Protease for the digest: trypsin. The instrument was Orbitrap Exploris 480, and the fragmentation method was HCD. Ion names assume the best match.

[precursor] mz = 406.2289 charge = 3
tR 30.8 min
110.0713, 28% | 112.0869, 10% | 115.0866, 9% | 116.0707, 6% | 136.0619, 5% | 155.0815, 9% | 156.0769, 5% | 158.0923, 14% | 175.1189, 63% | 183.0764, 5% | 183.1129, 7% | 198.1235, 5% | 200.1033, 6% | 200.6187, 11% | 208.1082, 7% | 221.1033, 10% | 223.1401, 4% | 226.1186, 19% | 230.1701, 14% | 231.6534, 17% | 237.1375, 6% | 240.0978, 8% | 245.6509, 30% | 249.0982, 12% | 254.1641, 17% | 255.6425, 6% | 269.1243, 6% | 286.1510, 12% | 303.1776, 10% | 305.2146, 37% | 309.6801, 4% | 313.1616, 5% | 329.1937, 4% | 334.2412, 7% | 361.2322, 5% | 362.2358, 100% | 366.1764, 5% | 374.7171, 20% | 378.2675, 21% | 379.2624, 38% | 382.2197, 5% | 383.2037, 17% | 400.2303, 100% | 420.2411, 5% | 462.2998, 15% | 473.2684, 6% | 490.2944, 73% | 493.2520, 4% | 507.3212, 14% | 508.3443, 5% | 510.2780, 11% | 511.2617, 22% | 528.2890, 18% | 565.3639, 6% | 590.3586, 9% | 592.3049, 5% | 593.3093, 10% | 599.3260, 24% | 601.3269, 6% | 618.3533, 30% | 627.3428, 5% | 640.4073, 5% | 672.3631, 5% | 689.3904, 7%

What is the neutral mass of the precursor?
1215.665 Da, calculated as (m/z − 1.00728) × 3.

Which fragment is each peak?
175.12 y1 +R | 303.18 y2 +Q | 400.23 y3 +P | 200.62 y3²⁺ | 528.29 y4 +Q | 599.33 y5 +A | 362.24 b1 +[+304.2071]-G | 490.29 b2 +Q | 618.35 b3 +Q | 689.39 b4 +A | 158.09 y1-NH3 | 286.15 y2-NH3 | 382.22 y3-H2O | 383.20 y3-NH3 | 510.28 y4-H2O | 511.26 y4-NH3 | 473.27 b2-NH3 | 601.33 b3-NH3 | 672.36 b4-NH3 | 334.24 a1 | 462.30 a2 | 590.36 a3 | 198.12 int. QP-CO | 200.10 int. QA | 226.12 int. QP | 112.09 R-NH3 immonium | 305.21 cleaved tag

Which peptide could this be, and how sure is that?
[+304.2071]-GQQAQPQR, probability 0.99

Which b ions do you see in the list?
b1, b2, b3 and b4.

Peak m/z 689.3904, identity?
The peak at m/z 689.3904 is assigned to b4, which represents the first 4 residues (GQQA), charge 1+.

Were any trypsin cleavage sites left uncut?
No, none.

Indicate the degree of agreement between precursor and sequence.
Since the calculated m/z is 406.2288, the error works out to +0.3 ppm.